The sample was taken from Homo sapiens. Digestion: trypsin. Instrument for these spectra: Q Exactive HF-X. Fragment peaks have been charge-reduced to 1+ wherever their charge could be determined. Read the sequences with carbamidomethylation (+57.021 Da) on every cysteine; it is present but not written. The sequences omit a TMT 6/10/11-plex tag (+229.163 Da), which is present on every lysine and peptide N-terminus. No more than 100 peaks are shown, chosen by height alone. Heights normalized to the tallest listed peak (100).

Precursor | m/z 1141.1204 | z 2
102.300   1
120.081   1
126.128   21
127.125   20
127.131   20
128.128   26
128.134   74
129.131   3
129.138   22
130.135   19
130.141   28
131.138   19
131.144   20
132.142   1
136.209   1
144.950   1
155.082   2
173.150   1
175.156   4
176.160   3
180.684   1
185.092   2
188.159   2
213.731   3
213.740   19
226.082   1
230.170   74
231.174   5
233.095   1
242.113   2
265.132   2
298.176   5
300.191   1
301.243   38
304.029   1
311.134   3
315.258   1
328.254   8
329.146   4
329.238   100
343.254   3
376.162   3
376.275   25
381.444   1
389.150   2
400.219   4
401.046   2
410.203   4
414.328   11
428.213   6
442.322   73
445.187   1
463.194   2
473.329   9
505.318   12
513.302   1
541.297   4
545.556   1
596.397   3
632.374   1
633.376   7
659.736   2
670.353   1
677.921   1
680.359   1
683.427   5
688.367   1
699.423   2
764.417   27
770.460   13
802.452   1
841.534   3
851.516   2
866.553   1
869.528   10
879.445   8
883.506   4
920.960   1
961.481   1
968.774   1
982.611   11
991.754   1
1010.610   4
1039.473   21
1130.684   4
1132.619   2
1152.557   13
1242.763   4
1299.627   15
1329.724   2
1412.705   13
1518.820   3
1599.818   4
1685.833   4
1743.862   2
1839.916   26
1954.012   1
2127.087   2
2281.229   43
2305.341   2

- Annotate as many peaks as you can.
  y1 +K 376.28, y2 +E 505.32, y3 +Q 633.38, y4 +M 764.42, y5 +D 879.45, y6 +C 1039.47, y7 +L 1152.56, y8 +F 1299.63, y9 +L 1412.71, y12 +SSV 1685.83, y14 +PG 1839.92, b1 +V 329.24, b2 +L 442.32, b4 +PG 596.40, b5 +S 683.43, b6 +S 770.46, b7 +V 869.53, b8 +L 982.61, b10 +FL 1242.76, b7-H2O 851.52, a1 301.24, a2 414.33, a7 841.53, parent 2281.23, internal PG 155.08, internal PGS 242.11, internal SVL 300.19, internal PGSS 329.15, internal LCD 389.15, internal PGSSV 428.21, internal PGSSVL 541.30, Imm-F 120.08, intact tag 230.17, reporter ion 126.13, reporter ion 127.13, reporter ion 127.13, reporter ion 128.13, reporter ion 128.13, reporter ion 129.13, reporter ion 129.14, reporter ion 130.14, reporter ion 130.14, reporter ion 131.14, reporter ion 131.14, reporter ion 13C 132.14, intact tag 13C 231.17

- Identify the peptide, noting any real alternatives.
  - VLPGSSVLFLCDMQEK (0.99)

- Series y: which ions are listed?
  y1, y2, y3, y4, y5, y6, y7, y8, y9, y12 and y14.